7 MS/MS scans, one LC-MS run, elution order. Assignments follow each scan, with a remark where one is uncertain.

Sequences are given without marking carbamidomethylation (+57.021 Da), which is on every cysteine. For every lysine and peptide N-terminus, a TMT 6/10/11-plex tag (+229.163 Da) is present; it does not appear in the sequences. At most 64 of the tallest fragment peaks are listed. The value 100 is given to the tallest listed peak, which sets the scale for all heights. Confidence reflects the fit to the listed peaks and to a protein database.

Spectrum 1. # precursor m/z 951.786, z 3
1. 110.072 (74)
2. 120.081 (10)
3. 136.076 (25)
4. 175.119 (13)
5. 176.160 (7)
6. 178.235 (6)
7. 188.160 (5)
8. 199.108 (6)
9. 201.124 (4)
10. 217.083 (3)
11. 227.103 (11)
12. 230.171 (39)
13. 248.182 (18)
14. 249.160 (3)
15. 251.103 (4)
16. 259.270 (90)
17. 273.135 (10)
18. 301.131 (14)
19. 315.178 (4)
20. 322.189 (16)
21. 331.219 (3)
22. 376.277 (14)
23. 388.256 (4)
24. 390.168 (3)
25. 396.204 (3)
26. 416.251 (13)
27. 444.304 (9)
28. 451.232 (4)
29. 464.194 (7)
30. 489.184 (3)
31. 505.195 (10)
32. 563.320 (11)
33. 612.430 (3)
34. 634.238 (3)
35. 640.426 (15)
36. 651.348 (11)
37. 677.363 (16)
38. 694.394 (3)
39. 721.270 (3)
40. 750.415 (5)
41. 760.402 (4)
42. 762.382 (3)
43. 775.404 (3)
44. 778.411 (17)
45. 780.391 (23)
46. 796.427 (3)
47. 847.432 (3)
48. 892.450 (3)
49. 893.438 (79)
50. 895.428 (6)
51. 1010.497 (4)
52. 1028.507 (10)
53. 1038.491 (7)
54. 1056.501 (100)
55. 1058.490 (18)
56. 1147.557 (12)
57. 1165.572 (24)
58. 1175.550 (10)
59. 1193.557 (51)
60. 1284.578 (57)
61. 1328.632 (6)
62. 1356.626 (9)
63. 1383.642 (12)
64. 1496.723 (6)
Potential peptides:
#1 WFNTN[Deamidated]YHYIVPEYDESIEFR isolated at M+1 (90%)
Explained peaks: 175.119 (y1), 322.189 (y2), 451.232 (y3), 651.348 (y5), 780.391 (y6), 1058.490 (y8), 1284.578 (y10), 1383.642 (y11), 1496.723 (y12), 416.251 (b1), 563.320 (b2), 677.363 (b3), 778.411 (b4), 893.438 (b5), 1056.501 (b6), 1193.557 (b7), 1356.626 (b8), 762.382 (y6-H2O), 760.402 (b4-H2O), 1038.491 (b6-H2O), 1175.550 (b7-H2O), 388.256 (a1), 750.415 (a4), 1028.507 (a6), 1165.572 (a7), 1328.632 (a8), 199.108 (PE-CO internal), 201.124 (SI internal), 217.083 (TN[Deamidated] internal), 227.103 (PE internal), 273.135 (YH-CO internal), 301.131 (YH internal), 390.168 (PEY internal), 464.194 (YHY internal), 505.195 (PEYD internal), 634.238 (PEYDE internal), 721.270 (PEYDES internal), 110.072 (imm(H)), 120.081 (imm(F)), 136.076 (imm(Y)), 230.171 (tag ion)

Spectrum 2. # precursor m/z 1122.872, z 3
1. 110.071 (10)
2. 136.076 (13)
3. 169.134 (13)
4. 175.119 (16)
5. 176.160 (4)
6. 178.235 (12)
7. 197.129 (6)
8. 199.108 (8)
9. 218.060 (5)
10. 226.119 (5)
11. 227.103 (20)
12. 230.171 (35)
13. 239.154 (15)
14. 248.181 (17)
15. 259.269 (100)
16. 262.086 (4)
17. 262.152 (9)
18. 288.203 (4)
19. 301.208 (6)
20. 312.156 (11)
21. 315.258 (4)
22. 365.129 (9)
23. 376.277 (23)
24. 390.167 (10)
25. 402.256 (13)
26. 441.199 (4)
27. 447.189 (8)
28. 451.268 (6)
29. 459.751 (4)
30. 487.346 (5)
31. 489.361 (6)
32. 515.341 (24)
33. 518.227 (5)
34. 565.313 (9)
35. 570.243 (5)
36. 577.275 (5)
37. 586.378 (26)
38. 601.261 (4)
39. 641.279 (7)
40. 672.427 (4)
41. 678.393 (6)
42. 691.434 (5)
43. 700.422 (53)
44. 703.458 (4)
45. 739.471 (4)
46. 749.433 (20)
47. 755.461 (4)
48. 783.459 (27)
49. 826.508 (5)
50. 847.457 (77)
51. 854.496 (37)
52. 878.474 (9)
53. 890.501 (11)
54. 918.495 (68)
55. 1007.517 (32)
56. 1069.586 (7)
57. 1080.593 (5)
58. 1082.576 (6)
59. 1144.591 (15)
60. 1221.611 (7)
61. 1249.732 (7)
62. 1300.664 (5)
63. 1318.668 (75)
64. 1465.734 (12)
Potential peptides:
#1 ATIANM[Oxidation]APEYGATCGFFPVDEEALNYLR isolated at M+1 (99%)
Explained peaks: 175.119 (y1), 288.203 (y2), 451.268 (y3), 565.313 (y4), 678.393 (y5), 749.433 (y6), 878.474 (y7), 1007.517 (y8), 1221.611 (y10), 1318.668 (y11), 1465.734 (y12), 301.208 (b1), 402.256 (b2), 515.341 (b3), 586.378 (b4), 700.422 (b5), 847.457 (b6), 918.495 (b7), 1144.591 (b9), 1300.664 (y11-H2O), 783.459 (b6-CH4SO), 854.496 (b7-CH4SO), 1080.593 (b9-CH4SO), 487.346 (a3), 672.427 (a5), 890.501 (a7), 169.134 (PV-CO internal), 197.129 (PV internal), 199.108 (PE-CO internal), 218.060 (CG internal), 227.103 (PE internal), 262.086 (NM[Oxidation] internal), 312.156 (PVD internal), 365.129 (CGF internal), 390.167 (PEY internal), 441.199 (PVDE internal), 447.189 (PEYG internal), 518.227 (PEYGA internal), 570.243 (PVDEE internal), 641.279 (PVDEEA internal), 136.076 (imm(Y)), 230.171 (tag ion)

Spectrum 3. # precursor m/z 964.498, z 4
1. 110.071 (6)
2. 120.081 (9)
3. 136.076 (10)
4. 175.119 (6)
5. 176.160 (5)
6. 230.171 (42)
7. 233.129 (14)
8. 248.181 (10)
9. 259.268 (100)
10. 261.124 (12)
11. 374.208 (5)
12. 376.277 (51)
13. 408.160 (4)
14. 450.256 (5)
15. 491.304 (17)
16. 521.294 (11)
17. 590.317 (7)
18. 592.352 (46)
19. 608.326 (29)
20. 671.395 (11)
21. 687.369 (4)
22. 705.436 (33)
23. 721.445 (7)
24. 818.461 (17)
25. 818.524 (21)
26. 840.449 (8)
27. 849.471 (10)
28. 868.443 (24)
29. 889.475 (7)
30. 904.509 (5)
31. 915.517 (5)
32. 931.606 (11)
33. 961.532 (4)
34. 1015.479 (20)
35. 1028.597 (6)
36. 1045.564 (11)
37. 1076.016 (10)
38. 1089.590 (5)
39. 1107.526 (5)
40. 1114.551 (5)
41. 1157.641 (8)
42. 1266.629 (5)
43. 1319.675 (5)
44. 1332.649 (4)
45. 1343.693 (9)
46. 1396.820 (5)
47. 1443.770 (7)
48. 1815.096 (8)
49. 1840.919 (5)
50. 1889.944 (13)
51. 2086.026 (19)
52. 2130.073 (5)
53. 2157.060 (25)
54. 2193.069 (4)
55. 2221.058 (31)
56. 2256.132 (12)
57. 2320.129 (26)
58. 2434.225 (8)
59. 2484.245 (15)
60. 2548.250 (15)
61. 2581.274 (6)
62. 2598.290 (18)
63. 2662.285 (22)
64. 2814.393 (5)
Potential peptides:
#1 GYASPYM[Oxidation]VTDSDKMEAVLDNPYILITDK isolated at M+2 (55%)
#2 GYASPYM[Oxidation]VTDSDKMEAVLDN[Deamidated]PYILITDK isolated at M+1 (45%)
Explained peaks, taking the likeliest candidate: 376.277 (y1), 491.304 (y2), 592.352 (y3), 705.436 (y4), 818.524 (y5), 931.606 (y6), 450.256 (b2), 521.294 (b3), 608.326 (b4), 868.443 (b6), 1015.479 (b7), 1114.551 (b8), 1889.944 (b13), 2221.058 (b16), 2320.129 (b17), 2548.250 (b19), 2662.285 (b20), 590.317 (b4-H2O), 687.369 (b5-H2O), 1266.629 (b10-CH4SO), 2086.026 (b15-CH4SO), 2157.060 (b16-CH4SO), 2256.132 (b17-CH4SO), 2484.245 (b19-CH4SO), 2598.290 (b20-CH4SO), 840.449 (a6), 2193.069 (a16), 233.129 (PY-CO internal), 261.124 (PY internal), 374.208 (PYI internal), 408.160 (PYM[Oxidation] internal), 136.076 (imm(Y)), 230.171 (tag ion)

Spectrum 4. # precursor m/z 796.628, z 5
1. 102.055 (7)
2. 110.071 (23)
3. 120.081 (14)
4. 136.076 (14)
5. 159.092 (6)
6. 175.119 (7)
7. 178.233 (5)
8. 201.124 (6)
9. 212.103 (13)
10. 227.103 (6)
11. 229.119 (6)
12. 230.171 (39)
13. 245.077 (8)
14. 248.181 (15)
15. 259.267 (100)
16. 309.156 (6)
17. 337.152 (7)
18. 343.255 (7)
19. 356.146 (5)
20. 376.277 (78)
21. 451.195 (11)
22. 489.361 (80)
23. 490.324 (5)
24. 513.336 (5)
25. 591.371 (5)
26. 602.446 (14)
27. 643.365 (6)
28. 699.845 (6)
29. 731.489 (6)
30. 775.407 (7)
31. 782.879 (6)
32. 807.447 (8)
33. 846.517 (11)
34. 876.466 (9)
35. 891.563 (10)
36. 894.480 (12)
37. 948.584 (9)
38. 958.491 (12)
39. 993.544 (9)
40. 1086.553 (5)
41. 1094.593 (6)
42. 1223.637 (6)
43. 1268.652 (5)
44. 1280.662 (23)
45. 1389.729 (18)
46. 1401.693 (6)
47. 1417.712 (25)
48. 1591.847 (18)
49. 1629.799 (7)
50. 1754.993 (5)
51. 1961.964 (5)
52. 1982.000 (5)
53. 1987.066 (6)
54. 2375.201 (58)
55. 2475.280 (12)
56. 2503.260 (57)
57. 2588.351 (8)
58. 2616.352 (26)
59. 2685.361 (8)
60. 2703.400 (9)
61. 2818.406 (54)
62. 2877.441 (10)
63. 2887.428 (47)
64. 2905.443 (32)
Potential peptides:
#1 LFTSESVTEGHPDKICDQISDSILDEILK isolated at M+2 (98%)
Explained peaks: 376.277 (y1), 489.361 (y2), 602.446 (y3), 731.489 (y4), 846.517 (y5), 343.255 (b1), 490.324 (b2), 591.371 (b3), 807.447 (b5), 894.480 (b6), 993.544 (b7), 1094.593 (b8), 1223.637 (b9), 1280.662 (b10), 1417.712 (b11), 1629.799 (b13), 1987.066 (b14), 2375.201 (b17), 2503.260 (b18), 2616.352 (b19), 2703.400 (b20), 2818.406 (b21), 2905.443 (b22), 876.466 (b6-H2O), 2685.361 (b20-H2O), 2887.428 (b22-H2O), 1389.729 (a11), 2475.280 (a18), 2588.351 (a19), 2877.441 (a22), 201.124 (VT internal), 229.119 (LD internal), 245.077 (DE internal), 958.491 (PDKICD internal), 102.055 (imm(E)), 110.071 (imm(H)), 120.081 (imm(F)), 230.171 (tag ion)

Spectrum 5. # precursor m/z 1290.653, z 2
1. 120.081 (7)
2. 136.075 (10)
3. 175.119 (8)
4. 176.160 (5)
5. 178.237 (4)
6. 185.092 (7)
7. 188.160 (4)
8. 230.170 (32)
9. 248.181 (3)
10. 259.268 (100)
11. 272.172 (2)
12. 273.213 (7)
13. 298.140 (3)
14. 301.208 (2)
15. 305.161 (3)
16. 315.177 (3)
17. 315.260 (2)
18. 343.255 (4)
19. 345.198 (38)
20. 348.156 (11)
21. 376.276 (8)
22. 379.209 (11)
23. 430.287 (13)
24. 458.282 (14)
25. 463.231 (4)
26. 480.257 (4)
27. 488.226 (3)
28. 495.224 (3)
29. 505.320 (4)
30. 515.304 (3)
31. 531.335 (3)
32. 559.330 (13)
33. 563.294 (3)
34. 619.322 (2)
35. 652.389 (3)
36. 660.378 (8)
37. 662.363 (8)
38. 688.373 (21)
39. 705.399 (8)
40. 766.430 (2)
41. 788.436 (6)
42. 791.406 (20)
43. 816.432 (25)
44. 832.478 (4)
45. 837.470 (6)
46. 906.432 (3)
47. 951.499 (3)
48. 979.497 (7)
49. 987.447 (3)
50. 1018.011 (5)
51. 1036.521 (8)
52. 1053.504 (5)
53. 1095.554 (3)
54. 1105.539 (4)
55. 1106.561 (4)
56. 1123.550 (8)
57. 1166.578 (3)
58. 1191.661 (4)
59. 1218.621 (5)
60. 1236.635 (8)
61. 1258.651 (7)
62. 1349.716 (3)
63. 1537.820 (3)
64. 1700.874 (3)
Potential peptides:
#1 DITEQYGSLLIFDEVM[Oxidation]TGFR isolated at M+1 (99%)
Explained peaks: 175.119 (y1), 379.209 (y3), 480.257 (y4), 345.198 (b1), 458.282 (b2), 559.330 (b3), 688.373 (b4), 816.432 (b5), 979.497 (b6), 1036.521 (b7), 1123.550 (b8), 1236.635 (b9), 1349.716 (b10), 305.161 (y2-NH3), 463.231 (y4-NH3), 563.294 (y5-CH4SO), 662.363 (y6-CH4SO), 791.406 (y7-CH4SO), 906.432 (y8-CH4SO), 1053.504 (y9-CH4SO), 1105.539 (b8-H2O), 1218.621 (b9-H2O), 430.287 (a2), 531.335 (a3), 660.378 (a4), 788.436 (a5), 951.499 (a6), 1095.554 (a8), 120.081 (imm(F)), 136.075 (imm(Y)), 230.170 (tag ion)

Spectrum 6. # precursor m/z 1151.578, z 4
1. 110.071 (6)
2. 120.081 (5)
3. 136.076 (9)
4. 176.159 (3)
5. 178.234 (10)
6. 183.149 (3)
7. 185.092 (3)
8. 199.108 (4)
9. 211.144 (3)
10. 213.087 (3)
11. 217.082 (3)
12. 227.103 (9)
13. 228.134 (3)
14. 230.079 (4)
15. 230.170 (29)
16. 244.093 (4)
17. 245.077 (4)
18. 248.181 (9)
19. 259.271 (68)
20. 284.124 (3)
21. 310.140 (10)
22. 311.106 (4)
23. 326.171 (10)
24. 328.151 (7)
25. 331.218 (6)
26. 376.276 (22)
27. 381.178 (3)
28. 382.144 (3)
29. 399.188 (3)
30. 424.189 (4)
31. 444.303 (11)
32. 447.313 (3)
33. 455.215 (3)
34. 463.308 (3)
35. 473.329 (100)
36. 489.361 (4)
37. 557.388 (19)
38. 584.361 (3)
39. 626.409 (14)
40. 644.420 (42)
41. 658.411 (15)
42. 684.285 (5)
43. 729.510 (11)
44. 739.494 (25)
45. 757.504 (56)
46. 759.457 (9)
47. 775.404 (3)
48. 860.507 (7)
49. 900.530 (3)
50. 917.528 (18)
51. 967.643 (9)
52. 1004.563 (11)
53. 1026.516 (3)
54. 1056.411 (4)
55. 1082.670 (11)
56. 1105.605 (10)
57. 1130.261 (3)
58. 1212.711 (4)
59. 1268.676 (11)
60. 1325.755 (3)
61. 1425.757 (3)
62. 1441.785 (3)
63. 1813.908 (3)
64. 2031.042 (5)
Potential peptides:
#1 TILSLPLDENDEEN[Deamidated]PETAVTAENLAYM[Oxidation]IYTSGTTGQPK isolated at M+2 (50%)
#2 TILSLPLDENDEENPETAVTAENLAYM[Oxidation]IYTSGTTGQPK isolated at M+3 (15%)
#3 TILSLPLDEN[Deamidated]DEENPETAVTAENLAYM[Oxidation]IYTSGTTGQPK isolated at M+2 (10%)
#4 TILSLPLDENDEENPETAVTAEN[Deamidated]LAYM[Oxidation]IYTSGTTGQPK isolated at M+2 (10%)
Explained peaks, taking the likeliest candidate: 376.276 (y1), 473.329 (y2), 658.411 (y4), 759.457 (y5), 860.507 (y6), 917.528 (y7), 1004.563 (y8), 1105.605 (y9), 1268.676 (y10), 331.218 (b1), 444.303 (b2), 557.388 (b3), 644.420 (b4), 757.504 (b5), 967.643 (b7), 1082.670 (b8), 1325.755 (b10), 1813.908 (b14), 584.361 (y3-NH3), 626.409 (b4-H2O), 739.494 (b5-H2O), 729.510 (a5), 183.149 (LP-CO internal), 185.092 (N[Deamidated]P-CO internal), 199.108 (PE-CO internal), 211.144 (LP internal), 213.087 (N[Deamidated]P internal), 217.082 (DE-CO internal), 227.103 (PE internal), 228.134 (NL internal), 230.079 (ND internal), 244.093 (EN internal), 245.077 (DE internal), 310.140 (PET-H2O internal), 311.106 (YM[Oxidation] internal), 326.171 (PLD internal), 328.151 (PET internal), 382.144 (AYM[Oxidation] internal), 399.188 (PETA internal), 424.189 (YM[Oxidation]I internal), 455.215 (PLDE internal), 684.285 (PLDEND internal), 136.076 (imm(Y)), 230.170 (tag ion)

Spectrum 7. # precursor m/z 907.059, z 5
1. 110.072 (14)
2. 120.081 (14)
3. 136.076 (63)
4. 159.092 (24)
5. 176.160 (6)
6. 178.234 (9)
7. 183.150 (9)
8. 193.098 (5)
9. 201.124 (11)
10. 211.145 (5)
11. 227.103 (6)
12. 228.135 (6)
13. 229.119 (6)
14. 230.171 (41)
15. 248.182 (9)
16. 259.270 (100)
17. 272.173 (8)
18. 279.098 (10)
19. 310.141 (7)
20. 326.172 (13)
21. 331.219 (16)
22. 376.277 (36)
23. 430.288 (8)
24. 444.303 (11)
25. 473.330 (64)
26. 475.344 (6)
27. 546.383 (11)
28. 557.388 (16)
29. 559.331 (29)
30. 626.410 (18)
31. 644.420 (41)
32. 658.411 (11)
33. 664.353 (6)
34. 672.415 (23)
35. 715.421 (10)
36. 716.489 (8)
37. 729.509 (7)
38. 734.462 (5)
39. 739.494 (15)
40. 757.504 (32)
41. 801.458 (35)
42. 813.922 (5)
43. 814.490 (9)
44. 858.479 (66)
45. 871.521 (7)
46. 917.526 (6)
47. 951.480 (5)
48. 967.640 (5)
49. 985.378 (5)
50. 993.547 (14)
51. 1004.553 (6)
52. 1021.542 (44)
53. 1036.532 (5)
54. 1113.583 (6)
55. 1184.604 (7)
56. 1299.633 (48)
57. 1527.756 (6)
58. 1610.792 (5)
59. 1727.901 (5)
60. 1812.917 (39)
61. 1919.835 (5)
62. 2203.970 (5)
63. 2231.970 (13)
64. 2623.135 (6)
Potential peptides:
#1 TILSLPLDENDEGNPETAVTAEN[Deamidated]LAYM[Oxidation]IYTSGTTGQPK isolated at M+2 (25%)
#2 TILSLPLDENDEGN[Deamidated]PETAVTAENLAYM[Oxidation]IYTSGTTGQPK isolated at M+2 (25%)
#3 TILSLPLDENDEGNPETAVTAENLAYM[Oxidation]IYTSGTTGQPK isolated at M+3 (25%)
#4 TILSLPLDEN[Deamidated]DEGNPETAVTAENLAYM[Oxidation]IYTSGTTGQPK isolated at M+2 (10%)
Explained peaks, taking the likeliest candidate: 376.277 (y1), 473.330 (y2), 658.411 (y4), 917.526 (y7), 1004.553 (y8), 331.219 (b1), 444.303 (b2), 557.388 (b3), 644.420 (b4), 757.504 (b5), 967.640 (b7), 626.410 (b4-H2O), 739.494 (b5-H2O), 729.509 (a5), 326.172 (PLD internal), 136.076 (imm(Y)), 230.171 (tag ion)

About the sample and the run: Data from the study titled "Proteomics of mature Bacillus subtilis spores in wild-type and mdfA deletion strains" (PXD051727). Sample species: Bacillus subtilis PY79. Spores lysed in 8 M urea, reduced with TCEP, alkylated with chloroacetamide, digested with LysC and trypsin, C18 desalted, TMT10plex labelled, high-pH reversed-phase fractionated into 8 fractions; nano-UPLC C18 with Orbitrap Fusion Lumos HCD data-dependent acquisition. Recorded for this sample: strain: PY79; material: mature spores; extract: high pH reversed-phase peptide fraction; fraction: 4. Proteins were proteolysed with trypsin.